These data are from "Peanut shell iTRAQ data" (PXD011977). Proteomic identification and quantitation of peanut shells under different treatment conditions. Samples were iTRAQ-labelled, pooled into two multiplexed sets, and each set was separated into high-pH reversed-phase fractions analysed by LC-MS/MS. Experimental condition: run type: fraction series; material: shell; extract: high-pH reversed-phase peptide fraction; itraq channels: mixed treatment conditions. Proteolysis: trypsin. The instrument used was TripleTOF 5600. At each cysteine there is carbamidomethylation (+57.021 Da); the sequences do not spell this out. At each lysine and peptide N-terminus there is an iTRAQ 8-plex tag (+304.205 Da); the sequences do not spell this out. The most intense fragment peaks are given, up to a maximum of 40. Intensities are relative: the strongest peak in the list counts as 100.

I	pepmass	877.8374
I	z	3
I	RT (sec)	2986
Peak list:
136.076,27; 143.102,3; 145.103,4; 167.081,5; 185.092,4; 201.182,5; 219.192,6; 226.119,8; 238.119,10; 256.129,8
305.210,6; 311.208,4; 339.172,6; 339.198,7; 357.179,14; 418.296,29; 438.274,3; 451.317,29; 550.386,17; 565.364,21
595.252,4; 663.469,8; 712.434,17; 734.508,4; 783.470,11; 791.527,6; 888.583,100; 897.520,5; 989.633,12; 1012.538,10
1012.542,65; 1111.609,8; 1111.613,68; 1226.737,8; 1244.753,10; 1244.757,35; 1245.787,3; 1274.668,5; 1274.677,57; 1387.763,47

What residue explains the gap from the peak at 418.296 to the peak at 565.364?
gap=147.068; residue=phenylalanine (F); residue mass=147.068

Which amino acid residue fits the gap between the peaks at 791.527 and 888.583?
Observed 97.056, residue mass 97.053, matched to proline (P).

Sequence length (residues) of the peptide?
It contains 19 residues.

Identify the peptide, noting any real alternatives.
{"IFFANDVYLPSATPGALVK": "99%"}

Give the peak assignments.
136.076 [immonium Y] | 167.081 [internal-PS-H2O] | 185.092 [internal-PS] | 226.119 [internal-PGA] | 238.119 [internal-PSA-H2O] | 256.129 [internal-PSA] | 305.210 [tag ion] | 357.179 [internal-PSAT] | 418.296 [b1] | 438.274 [internal-PGALV] | 451.317 [y1] | 550.386 [y2] | 565.364 [b2] | 663.469 [y3] | 712.434 [b3] | 734.508 [y4] | 783.470 [b4] | 791.527 [y5] | 888.583 [y6] | 897.520 [b5] | 989.633 [y7] | 1012.542 [b6] | 1111.609 [b7] | 1226.737 [y10-H2O] | 1244.753 [y10] | 1274.668 [b8] | 1387.763 [b9]

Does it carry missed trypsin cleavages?
No site was missed.